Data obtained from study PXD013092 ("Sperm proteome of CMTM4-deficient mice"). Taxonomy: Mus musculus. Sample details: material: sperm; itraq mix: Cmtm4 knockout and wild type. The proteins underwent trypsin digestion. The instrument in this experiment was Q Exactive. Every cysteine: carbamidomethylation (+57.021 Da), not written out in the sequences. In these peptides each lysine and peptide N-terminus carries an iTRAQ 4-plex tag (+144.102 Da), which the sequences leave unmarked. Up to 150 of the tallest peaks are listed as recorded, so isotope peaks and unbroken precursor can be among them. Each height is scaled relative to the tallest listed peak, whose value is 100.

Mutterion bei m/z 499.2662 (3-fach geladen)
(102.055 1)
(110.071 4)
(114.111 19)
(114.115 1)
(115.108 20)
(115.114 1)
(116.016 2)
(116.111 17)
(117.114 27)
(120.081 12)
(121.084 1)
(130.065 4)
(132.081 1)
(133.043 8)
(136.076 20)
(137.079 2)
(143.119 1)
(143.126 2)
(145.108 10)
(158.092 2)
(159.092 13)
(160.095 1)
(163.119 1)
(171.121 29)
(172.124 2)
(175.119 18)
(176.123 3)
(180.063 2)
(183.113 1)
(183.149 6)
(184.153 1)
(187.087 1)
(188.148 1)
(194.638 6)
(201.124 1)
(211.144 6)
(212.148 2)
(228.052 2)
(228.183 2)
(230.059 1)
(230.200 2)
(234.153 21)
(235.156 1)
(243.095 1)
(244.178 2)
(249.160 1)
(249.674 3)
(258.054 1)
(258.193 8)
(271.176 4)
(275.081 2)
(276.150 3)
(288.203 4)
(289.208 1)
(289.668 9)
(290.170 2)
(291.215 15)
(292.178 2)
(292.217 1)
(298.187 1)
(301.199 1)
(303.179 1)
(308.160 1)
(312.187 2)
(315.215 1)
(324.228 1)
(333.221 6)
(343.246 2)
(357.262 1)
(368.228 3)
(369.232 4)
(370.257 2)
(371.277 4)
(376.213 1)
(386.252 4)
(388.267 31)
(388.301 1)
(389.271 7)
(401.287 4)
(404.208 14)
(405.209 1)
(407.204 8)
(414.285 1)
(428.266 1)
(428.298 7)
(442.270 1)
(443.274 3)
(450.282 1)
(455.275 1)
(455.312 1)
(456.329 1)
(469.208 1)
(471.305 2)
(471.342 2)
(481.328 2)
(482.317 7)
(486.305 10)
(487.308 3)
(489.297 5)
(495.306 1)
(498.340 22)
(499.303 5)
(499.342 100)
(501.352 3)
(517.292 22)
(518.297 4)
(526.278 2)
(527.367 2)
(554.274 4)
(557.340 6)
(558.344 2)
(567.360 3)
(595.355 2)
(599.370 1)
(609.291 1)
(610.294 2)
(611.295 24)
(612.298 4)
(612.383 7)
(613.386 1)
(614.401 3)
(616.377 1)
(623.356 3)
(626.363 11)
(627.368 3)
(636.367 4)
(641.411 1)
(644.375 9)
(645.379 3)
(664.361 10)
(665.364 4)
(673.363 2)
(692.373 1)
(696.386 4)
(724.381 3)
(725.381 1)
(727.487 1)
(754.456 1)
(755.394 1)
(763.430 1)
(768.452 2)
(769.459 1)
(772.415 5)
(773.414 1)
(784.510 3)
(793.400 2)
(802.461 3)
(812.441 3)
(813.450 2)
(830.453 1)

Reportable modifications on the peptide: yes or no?
The answer is no.

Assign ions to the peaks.
reporter ion 114.111, reporter ion 114.115, reporter ion 115.108, reporter ion 115.114, reporter ion 116.111, reporter ion 117.114, imm F 120.081, imm F 13C 121.084, imm C(cam) 133.043, tag ion 145.108, y1-NH3 158.092, y1 175.119, y1 13C 176.123, y4++ 249.674, y2-NH3 271.176, y2 288.203, y2 13C 289.208, b1 292.178, internal PII 324.228, y3 401.287, b2 407.204, a3 526.278, b3 554.274, y5-NH3 595.355, b4 611.295, b4 13C 612.298, y5 612.383, y5 13C 613.386, a5 696.386, b5 724.381, b5 13C 725.381, y6-NH3 755.394, y6 772.415, y6 13C 773.414

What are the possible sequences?
FDFGLCNPIIR 99%

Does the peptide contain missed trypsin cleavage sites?
There are none.

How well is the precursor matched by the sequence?
Taking 499.2664 as the calculated m/z, the error equals -0.5 ppm.

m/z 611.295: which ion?
It is b4 at m/z 611.295: the first 4 residues (FDFG), charge 1+.

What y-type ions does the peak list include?
y1, y2, y3, y4, y5 and y6.